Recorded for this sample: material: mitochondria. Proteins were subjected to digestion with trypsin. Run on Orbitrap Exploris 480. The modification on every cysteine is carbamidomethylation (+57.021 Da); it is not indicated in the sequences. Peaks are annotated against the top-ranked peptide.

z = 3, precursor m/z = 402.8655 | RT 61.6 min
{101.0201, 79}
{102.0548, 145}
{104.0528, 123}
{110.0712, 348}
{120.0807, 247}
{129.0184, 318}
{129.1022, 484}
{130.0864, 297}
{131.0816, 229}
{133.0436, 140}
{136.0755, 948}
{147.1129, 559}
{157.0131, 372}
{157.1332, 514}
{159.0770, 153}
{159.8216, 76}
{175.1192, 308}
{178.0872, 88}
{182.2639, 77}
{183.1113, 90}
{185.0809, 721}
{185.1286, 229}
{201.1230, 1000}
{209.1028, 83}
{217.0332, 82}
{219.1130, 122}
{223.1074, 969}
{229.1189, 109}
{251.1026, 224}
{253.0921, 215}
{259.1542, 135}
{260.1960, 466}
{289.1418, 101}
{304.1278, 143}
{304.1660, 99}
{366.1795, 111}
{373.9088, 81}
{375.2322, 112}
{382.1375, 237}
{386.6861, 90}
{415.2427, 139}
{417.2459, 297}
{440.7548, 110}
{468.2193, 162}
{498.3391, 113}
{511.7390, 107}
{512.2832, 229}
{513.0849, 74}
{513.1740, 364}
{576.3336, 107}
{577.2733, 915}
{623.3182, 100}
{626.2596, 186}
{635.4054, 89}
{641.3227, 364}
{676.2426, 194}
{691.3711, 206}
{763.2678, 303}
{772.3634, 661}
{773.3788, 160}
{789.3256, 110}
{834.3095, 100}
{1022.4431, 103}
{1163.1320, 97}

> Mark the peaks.
Y immonium: 136.0755
y6: 772.3634
y1: 147.1129
a2: 157.1332
y1-H2O: 129.1022
y2: 260.1960
internal-MEHD: 513.1740
y5: 641.3227
H immonium: 110.0712
y1-NH3: 130.0864
internal-EHD: 382.1375
b2: 185.1286
y4: 512.2832
y7++: 468.2193
E immonium: 102.0548
M immonium: 104.0528
internal-HDI: 366.1795
y8++: 511.7390
y8: 1022.4431
y5-H2O: 623.3182
y6++: 386.6861

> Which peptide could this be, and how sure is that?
{"LASYMEHDIK": "confident, 99%"}

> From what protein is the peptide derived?
Acyl-coenzyme A oxidase (POX1, P13711), residues 86 to 95.

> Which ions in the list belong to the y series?
y1, y2, y4, y5, y6, y7 and y8.